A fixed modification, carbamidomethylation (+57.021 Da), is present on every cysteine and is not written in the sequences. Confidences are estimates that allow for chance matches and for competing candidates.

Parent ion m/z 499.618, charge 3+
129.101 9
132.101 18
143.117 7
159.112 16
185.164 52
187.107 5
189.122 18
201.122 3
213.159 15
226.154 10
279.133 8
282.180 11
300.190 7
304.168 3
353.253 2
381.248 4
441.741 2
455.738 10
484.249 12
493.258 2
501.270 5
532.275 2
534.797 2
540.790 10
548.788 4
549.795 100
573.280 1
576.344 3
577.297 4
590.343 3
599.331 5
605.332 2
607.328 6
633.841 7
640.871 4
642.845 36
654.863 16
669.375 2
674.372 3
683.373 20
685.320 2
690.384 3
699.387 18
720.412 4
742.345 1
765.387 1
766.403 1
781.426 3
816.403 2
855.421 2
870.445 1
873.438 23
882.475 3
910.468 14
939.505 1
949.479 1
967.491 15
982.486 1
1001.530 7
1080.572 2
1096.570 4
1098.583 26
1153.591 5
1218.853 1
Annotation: y_1 +L (132.101) | y_2 +G (189.122) | y_6 (573.280) | y_9 +GSR (873.438) | y_10 +K (1001.530) | y_10²⁺ (501.270) | y_11 +P (1098.583) | y_11²⁺ (549.795) | y_12²⁺ +V (599.331) | y_13²⁺ +S (642.845) | y_14²⁺ +I (699.387) | b_2 +VI (213.159) | b_3 +S (300.190) | b_12²⁺ (590.343) | b_13²⁺ +E (654.863) | b_14²⁺ +G (683.373) | y_9-H2O (855.421) | y_11-H2O (1080.572) | y_11-H2O²⁺ (540.790) | y_13-H2O²⁺ (633.841) | y_14-H2O²⁺ (690.384) | b_3-H2O (282.180) | b_4-H2O (381.248) | b_14-H2O²⁺ (674.372) | a_2 (185.164) | internal-SV-CO (159.112) | internal-SV (187.107) | internal-IS (201.122) | internal-PK (226.154)
Leading candidate: VISVPKGSRPSAEGL
Confidence: confident
Lower-ranked matches: nothing close
Elemental formula: C65H113N19O21 | Monoisotopic mass: 1495.8358 Da | Share of listed intensity explained: 75% | Observed mass: 1495.832 Da | Residues whose order the peaks leave open: G7-R9, P10-A12

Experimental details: In terms of species, the sample is from Homo sapiens. The spectra were recorded with HCD fragmentation.